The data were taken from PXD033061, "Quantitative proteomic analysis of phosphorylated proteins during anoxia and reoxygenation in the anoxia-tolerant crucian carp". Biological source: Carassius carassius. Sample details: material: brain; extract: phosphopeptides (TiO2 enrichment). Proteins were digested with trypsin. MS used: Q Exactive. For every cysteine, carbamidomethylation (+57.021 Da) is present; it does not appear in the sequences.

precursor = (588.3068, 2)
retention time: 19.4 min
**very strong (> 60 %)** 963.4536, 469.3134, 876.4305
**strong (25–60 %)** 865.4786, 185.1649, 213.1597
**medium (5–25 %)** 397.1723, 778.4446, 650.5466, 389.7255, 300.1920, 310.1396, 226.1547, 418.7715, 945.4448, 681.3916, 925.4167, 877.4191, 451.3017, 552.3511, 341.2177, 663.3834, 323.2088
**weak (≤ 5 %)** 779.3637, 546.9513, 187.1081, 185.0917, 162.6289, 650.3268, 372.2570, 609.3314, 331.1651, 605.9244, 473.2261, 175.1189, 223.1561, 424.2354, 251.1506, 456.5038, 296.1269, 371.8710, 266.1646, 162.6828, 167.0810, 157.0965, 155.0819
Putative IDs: {"LVSPET[+79.9663]PPKK": "99%"}
Formula: C50H87N12O18P
Residues whose order the peaks leave open: L1-V2, P8-K10
Peak assignments:
157.0965,int(SP-CO)
167.0810,int(SP-H2O)
185.0917,int(SP)
185.1649,a2
187.1081,int(VS)
213.1597,b2
226.1547,int(PK)
300.1920,b3
323.2088,int(PPK)
372.2570,y3
389.7255,y7-H3PO4 2+
451.3017,y4-H2O
469.3134,y4
473.2261,y8-H2O 2+
552.3511,y5-H3PO4
650.3268,y5
681.3916,y6-H3PO4
778.4446,y7-H3PO4
779.3637,y6
865.4786,y8-H3PO4
876.4305,y7
945.4448,y8-H2O
963.4536,y8